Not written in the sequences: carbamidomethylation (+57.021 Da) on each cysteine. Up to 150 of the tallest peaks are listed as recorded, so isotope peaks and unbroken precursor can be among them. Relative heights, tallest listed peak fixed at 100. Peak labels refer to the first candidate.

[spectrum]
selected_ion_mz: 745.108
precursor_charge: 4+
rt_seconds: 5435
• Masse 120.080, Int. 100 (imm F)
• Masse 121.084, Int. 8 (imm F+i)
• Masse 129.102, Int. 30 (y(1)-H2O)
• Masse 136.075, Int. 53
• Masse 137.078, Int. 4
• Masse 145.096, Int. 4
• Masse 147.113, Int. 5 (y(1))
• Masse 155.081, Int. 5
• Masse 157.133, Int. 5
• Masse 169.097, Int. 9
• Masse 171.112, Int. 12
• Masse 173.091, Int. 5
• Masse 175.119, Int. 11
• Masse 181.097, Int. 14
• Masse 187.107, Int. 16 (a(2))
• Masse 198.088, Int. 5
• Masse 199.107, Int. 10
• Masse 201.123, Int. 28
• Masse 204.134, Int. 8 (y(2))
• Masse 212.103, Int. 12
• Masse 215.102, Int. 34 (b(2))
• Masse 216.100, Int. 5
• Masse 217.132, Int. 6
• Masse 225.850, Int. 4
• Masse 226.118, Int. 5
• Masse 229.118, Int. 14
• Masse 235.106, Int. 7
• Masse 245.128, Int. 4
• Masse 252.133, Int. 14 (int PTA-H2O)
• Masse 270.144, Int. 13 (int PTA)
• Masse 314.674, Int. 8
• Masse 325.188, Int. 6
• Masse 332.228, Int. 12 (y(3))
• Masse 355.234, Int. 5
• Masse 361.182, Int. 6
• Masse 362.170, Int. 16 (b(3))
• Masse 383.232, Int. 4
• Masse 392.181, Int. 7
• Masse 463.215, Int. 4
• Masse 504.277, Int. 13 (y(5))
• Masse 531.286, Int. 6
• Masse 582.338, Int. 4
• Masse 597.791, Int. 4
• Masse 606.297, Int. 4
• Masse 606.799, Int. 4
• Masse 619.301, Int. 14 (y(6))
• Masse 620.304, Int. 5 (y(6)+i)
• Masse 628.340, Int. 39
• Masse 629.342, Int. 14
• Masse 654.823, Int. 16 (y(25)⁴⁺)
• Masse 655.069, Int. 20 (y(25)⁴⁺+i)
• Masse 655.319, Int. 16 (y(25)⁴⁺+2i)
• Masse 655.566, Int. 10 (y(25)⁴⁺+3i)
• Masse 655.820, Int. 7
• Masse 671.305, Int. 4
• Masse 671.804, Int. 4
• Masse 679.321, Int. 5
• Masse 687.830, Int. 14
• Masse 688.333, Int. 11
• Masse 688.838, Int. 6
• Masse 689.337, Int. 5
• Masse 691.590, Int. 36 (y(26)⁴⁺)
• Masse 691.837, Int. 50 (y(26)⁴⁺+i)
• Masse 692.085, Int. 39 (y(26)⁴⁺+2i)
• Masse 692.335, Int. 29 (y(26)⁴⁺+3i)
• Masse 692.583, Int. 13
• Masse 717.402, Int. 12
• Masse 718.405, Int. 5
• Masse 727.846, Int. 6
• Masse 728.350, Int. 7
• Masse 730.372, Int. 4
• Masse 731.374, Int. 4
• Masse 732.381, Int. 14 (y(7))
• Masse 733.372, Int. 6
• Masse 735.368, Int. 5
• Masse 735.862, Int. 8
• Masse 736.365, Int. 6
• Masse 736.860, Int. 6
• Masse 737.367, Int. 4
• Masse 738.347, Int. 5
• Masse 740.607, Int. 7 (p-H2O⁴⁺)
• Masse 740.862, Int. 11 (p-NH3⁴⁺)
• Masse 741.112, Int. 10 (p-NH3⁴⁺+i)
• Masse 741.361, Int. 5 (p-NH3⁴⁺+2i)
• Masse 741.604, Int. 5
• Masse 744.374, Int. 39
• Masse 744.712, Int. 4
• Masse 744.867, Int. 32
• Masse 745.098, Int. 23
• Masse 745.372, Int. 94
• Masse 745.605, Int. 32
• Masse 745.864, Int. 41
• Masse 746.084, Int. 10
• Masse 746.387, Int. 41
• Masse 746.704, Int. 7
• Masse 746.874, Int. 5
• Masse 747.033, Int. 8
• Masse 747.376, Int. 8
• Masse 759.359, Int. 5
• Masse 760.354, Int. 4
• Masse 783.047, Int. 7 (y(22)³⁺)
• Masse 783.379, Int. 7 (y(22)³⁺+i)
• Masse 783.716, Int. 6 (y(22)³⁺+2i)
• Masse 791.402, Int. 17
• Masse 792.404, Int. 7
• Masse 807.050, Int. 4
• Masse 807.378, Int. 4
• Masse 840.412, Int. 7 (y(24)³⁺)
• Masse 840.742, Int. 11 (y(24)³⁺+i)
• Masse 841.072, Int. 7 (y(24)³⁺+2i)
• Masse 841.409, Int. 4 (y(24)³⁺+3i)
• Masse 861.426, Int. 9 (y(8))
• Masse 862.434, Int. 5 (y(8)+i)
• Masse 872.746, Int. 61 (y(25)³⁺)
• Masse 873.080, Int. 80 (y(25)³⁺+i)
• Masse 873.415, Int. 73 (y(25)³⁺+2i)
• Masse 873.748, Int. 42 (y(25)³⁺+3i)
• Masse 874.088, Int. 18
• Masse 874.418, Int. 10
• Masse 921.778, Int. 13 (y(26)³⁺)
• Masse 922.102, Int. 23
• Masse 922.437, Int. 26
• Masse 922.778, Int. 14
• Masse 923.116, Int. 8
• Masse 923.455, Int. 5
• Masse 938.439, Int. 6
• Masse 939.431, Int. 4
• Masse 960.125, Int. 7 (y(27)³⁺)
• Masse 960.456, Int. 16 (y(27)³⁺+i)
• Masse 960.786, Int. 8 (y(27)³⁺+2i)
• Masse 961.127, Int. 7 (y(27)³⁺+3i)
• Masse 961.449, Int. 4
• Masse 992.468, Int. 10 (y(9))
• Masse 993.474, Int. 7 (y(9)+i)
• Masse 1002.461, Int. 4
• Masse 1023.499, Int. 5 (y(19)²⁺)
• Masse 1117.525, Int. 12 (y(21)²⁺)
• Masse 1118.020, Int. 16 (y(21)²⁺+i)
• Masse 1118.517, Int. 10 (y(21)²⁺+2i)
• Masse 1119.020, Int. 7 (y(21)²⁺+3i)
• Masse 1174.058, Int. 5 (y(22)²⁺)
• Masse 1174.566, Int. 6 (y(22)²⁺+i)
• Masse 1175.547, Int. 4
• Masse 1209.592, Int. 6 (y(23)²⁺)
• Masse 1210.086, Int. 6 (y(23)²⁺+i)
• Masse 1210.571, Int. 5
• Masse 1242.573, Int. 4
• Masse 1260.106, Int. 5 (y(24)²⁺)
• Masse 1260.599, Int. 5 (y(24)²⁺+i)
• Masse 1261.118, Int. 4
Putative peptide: VDFPTAIGMVVERD[Dehydrated]DGSTLMEIDGDKGK (20%) / VDFPTAIGMVVERDD[Dehydrated]GSTLMEIDGDKGK (20%) / VDFPTAIGMVVERDDGST[Dehydrated]LMEIDGDKGK (20%) / VDFPTAIGMVVERDDGS[Dehydrated]TLMEIDGDKGK (15%) / anything else (25%)
Positional isomers that this scan does not fully resolve.

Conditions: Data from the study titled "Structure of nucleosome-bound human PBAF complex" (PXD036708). The sample is from Homo sapiens. Proteins were digested with trypsin. Instrument = Q Exactive; fragmentation = HCD.